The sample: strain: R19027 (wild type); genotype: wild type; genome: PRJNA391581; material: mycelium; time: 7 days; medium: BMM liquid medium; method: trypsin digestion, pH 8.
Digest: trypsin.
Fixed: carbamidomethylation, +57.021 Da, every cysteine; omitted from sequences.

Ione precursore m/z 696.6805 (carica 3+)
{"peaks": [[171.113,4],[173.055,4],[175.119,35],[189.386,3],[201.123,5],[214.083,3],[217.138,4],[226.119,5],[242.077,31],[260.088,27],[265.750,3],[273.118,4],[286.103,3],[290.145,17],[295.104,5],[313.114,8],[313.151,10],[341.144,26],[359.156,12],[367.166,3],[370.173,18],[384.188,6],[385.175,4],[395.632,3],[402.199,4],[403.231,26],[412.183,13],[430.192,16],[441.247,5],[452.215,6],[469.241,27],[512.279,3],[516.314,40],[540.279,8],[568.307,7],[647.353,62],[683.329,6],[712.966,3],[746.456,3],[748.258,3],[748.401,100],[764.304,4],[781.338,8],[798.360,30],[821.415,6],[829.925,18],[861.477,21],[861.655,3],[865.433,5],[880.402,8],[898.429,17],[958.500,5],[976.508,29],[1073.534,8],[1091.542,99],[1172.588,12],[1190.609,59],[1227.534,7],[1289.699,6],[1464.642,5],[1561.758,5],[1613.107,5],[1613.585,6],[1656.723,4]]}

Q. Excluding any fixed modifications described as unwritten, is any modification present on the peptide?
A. No, nothing to report.

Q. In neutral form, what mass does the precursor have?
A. First m/z − 1.00728, then × 3: 2087.020 Da.

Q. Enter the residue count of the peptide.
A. The peptide is 20 residues long.

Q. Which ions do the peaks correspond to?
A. 171.113 (int. VA) | 173.055 (b2) | 175.119 (y1) | 242.077 (b3-H2O) | 260.088 (b3) | 273.118 (y2-NH3) | 290.145 (y2) | 341.144 (b4-H2O) | 359.156 (b4) | 370.173 (int. PTGN) | 402.199 (a5) | 403.231 (y3) | 412.183 (b5-H2O) | 430.192 (b5) | 469.241 (int. PTGNV) | 516.314 (y4) | 568.307 (int. PTGNVV) | 647.353 (y5) | 748.401 (y6) | 781.338 (b9-H2O) | 821.415 (y15-NH3++) | 829.925 (y15++) | 861.477 (y7) | 865.433 (y16++) | 880.402 (b10-H2O) | 898.429 (b10) | 958.500 (y18++) | 976.508 (y8) | 1073.534 (y9-H2O) | 1091.542 (y9) | 1172.588 (y10-H2O) | 1190.609 (y10) | 1227.534 (b13)

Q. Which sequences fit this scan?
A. DGSVAPTGNVVDDLTMLLDR
Certainty: 99%

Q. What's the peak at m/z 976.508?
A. The m/z 976.508 peak is y8, meaning the last 8 residues (DLTMLLDR), charge 1+.

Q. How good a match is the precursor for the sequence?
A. Since the calculated m/z is 696.6808, the error works out to -0.4 ppm.

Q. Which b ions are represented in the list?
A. b2, b3, b4, b5, b10 and b13.